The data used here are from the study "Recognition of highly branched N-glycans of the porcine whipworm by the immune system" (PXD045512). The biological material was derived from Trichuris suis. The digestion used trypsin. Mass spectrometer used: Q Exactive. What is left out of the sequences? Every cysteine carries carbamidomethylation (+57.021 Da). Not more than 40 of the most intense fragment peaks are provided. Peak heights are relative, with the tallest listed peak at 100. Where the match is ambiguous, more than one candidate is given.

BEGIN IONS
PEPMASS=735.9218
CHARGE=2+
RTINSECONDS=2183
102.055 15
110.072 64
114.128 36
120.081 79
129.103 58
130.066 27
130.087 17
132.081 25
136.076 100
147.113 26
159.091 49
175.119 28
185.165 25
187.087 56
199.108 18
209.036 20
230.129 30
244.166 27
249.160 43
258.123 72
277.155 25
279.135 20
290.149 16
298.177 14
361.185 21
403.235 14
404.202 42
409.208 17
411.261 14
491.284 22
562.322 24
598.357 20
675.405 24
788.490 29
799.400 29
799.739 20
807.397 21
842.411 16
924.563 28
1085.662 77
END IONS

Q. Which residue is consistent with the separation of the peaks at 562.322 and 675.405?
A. That is a gap of 113.083, so it matches leucine or isoleucine (L/I) (residue mass 113.084).

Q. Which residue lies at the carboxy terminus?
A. Lysine, i.e. K.

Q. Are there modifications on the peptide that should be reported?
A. No, none.

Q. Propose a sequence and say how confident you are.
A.
1. AWQPTVLLASAVSK	99%

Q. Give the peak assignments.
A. y(1)-H2O = 129.103; y(1)-NH3 = 130.087; y(1) = 147.113; W immonium = 159.091; a(2) = 230.129; b(2) = 258.123; PTV internal = 298.177; PTVL internal = 411.261; y(5) = 491.284; y(6) = 562.322; y(12)-H2O²⁺ = 598.357; y(7) = 675.405; y(8) = 788.490; y(11) = 1085.662

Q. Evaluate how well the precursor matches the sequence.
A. Error +3.3 ppm vs. calculated m/z 735.9194.

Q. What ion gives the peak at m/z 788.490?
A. The peak at m/z 788.490 is assigned to y(8), which represents the last 8 residues (LLASAVSK), charge 1+.

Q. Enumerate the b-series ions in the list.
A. b2.